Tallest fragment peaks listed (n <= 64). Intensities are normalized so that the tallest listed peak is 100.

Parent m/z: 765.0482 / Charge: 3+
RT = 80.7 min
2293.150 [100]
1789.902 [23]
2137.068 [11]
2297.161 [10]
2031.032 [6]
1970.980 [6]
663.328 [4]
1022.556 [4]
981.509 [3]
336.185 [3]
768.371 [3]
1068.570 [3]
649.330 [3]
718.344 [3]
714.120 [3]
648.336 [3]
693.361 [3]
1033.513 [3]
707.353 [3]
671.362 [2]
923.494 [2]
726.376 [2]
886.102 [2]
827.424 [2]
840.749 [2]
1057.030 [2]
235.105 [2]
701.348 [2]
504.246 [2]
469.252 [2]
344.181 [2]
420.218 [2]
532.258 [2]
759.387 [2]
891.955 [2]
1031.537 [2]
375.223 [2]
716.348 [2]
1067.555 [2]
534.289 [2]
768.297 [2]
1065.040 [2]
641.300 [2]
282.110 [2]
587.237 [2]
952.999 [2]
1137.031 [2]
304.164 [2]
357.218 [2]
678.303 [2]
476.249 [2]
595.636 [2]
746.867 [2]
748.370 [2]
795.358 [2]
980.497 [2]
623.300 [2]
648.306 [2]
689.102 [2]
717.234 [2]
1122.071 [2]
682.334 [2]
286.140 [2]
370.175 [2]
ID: DFAGIHFTGSTHVFKDIWSK - 90%
Calculated mass: 2292.1328 Da
Matched intensity: 19%
Bonds covered: 8 of 19
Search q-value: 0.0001
Source protein: L-glutamate gamma-semialdehyde dehydrogenase (SAMN05444388_101152, A0A1M5FX64)
Location: 257-276
Precursor neutral mass: 2292.123 Da
Residues the ladder does not order: D1-F2, G4-I5, F7-H12, F14-K15, D16-I17, W18-K20
Marked peaks:
420.22 → y3 +WSK
648.34 → y5 +DI
923.49 → y7 +FK
1022.56 → y8 +V
1789.90 → y15
980.50 → y17(2+) +GI
2031.03 → y18 +A
504.25 → b5
641.30 → b6 +H
623.30 → b6-H2O
235.11 → a2
476.25 → a5
759.39 → p-NH3(3+)

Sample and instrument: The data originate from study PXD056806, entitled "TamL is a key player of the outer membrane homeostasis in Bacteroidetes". Species sampled: Flavobacterium johnsoniae. Conditions of this sample: medium: CYE medium. Enzymatic digestion was performed using trypsin. Data were collected on timsTOF Pro.